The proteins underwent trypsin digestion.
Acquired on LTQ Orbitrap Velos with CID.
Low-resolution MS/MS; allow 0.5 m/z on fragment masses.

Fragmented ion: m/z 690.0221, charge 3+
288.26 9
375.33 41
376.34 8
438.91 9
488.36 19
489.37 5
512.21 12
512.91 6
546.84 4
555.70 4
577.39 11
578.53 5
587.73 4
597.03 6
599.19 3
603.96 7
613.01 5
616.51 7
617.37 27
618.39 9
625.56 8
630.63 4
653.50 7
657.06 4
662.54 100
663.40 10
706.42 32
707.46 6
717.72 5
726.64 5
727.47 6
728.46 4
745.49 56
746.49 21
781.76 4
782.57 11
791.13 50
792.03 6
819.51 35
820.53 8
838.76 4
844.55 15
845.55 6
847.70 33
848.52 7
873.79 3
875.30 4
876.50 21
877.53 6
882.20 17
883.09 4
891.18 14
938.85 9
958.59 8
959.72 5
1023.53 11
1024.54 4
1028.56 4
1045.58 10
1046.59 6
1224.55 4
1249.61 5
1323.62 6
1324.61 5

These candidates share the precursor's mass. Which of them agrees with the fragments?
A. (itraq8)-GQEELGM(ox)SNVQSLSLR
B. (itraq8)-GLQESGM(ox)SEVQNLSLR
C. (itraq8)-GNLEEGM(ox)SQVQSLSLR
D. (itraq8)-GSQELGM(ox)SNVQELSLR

Option D. Matched fragment ions of the b and y series: 4 for A, 11 for B, 4 for C and 18 for D.

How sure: near certain, 99%
Peak annotations: 288.26 y2 | 375.33 y3 | 488.36 y4 | 617.37 y5 | 745.49 y6 | 844.55 y7 | 958.59 y8 | 1045.58 y9 | 597.03 y10^2+ | 1249.61 y11 | 625.56 y11^2+ | 577.39 b3 | 706.42 b4 | 819.51 b5 | 876.50 b6 | 438.91 b6^2+ | 1023.53 b7 | 1224.55 b9 | 613.01 b9^2+ | 1323.62 b10 | 662.54 b10^2+ | 726.64 b11^2+ | 791.13 b12^2+ | 847.70 b13^2+ | 891.18 b14^2+ | 727.47 y6-H2O | 1028.56 y9-NH3 | 546.84 b8-H2O^2+ | 603.96 b9-H2O^2+ | 653.50 b10-H2O^2+ | 882.20 b14-H2O^2+ | 376.34 y3 13C | 489.37 y4 13C | 578.53 b3 13C | 618.39 y5 13C | 707.46 b4 13C | 820.53 b5 13C | 845.55 y7 13C | 877.53 b6 13C | 959.72 y8 13C | 1024.54 b7 13C | 1046.59 y9 13C | 1324.61 b10 13C